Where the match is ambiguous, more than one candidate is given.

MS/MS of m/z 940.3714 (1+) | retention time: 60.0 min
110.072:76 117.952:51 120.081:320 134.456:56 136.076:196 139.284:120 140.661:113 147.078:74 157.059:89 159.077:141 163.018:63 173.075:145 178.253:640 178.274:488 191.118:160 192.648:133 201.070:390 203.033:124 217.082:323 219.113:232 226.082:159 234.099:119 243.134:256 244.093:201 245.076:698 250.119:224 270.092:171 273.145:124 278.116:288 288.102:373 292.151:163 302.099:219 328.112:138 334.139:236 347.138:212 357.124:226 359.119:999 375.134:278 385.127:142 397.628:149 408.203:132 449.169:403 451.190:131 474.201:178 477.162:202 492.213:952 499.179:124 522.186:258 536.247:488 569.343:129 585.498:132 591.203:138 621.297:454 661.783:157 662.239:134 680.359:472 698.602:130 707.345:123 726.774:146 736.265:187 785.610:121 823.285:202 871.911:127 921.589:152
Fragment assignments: F immonium 120.081, a2 191.118, b2 219.113, internal PCS-H2O 270.092, internal PCS 288.102, y3 292.151, internal ADD 302.099, internal DDP 328.112, b3 334.139, internal PCSS 375.134, b4 449.169, y5-H2O 474.201, y5 492.213, b7 736.265, b8 823.285
Candidate: FADDPCSSV (99%)
Monoisotopic mass: 939.3644 Da
Mass error: -0.3 ppm
Intensity explained: 28%
Bond coverage: 6 of 8
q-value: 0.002
Measured neutral mass: 939.364 Da
Order not shown by the fragments: F1-A2, P5-C6

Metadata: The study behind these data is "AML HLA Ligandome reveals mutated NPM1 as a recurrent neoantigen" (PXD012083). Organism(s): Homo sapiens. The sample: clinical group: acute myeloid leukemia; extract: HLA-bound peptides (immunoprecipitation). Prep note: protease digestion skipped. Fragmentation was carried out by HCD.